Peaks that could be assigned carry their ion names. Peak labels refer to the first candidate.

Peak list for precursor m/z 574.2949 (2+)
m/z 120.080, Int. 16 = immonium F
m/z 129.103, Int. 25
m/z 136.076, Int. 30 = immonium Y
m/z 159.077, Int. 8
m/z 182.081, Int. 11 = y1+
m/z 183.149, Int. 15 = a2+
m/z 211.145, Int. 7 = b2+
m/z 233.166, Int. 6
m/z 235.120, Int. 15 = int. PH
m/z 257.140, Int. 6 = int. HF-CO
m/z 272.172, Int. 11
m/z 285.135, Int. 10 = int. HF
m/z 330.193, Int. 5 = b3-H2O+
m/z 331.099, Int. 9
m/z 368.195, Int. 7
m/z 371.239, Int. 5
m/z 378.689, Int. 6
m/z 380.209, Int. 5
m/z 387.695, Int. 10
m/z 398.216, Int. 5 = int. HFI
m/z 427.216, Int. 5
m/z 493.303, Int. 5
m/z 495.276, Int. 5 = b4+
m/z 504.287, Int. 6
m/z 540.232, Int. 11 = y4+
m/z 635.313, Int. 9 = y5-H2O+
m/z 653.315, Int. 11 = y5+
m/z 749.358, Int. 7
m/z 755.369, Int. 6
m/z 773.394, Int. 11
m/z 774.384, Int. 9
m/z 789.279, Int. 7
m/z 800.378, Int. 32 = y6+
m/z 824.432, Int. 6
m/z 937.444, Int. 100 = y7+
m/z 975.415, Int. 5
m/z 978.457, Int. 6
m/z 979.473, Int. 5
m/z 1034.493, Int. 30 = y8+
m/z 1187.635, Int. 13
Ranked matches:
  LPHFIKDDY - 0.99
Elemental formula: C55H78N12O15; Precursor error: +3.7 ppm; Intensity explained: 64%; From protein: DNA-directed RNA polymerase II subunit RPB1 (POLR2A, P24928); Location: 807-815; Organism: Homo sapiens; Neutral mass: 1146.575 Da

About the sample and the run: Organism: Homo sapiens. Sample details: strain: C1R.B*35:01; material: B-lymphoblastoid cells; genotype: transfected with HLA-B*35:01; treatment: uninfected; extract: HLA class I peptides immunopurified with W6/32 antibody; fraction: pool 9. These are peptides measured without any protease digest. The measurements were made on Q Exactive.